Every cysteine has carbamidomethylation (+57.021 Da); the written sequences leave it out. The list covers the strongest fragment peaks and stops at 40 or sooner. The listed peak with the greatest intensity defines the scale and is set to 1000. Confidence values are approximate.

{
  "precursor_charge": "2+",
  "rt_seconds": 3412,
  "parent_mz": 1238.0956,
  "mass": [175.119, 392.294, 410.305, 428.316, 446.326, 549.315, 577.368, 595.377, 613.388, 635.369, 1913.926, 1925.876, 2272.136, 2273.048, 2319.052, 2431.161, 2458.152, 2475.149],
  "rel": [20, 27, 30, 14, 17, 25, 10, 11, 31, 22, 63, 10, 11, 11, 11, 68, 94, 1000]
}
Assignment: MVTTECPQFVQNINIENLFR and a sodium ion in place of a proton (+21.982 Da), position not fixed by the fragments
Probability: 40%
Precursor neutral mass: 2474.177 Da
Assigned peaks:
| m/z | ion |
|---|---|
| 175.119 | y1 |
| 549.315 | y4 |

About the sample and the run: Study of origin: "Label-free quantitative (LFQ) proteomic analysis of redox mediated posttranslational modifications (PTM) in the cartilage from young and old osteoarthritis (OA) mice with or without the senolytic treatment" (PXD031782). Sample source (organism): Mus musculus. For digestion, trypsin was used. Mass spectrometer: Q Exactive HF.